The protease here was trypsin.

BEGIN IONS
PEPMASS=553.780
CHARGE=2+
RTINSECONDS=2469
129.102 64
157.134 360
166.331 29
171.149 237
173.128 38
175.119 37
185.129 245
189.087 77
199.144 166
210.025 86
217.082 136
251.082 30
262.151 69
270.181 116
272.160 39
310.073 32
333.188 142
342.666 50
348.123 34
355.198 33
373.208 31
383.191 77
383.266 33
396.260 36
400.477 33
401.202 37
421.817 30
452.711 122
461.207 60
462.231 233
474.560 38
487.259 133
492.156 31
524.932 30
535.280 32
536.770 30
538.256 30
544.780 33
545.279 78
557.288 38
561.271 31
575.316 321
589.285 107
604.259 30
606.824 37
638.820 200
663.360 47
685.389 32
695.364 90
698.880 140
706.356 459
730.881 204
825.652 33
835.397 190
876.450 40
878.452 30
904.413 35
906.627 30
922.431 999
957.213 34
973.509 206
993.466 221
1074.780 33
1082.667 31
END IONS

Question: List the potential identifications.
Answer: LASEMLEASR
Confidence: 0.99

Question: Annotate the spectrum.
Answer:
175.119,y1
262.151,y2
333.188,y3
462.231,y4
575.316,y5
706.356,y6
835.397,y7
922.431,y8
993.466,y9
185.129,b2
272.160,b3
401.202,b4
904.413,y8-H2O
452.711,y8-H2O 2+
383.191,b4-H2O
157.134,a2
373.208,a4
189.087,int(SE-CO)
217.082,int(SE)
348.123,int(SEM)
461.207,int(SEML)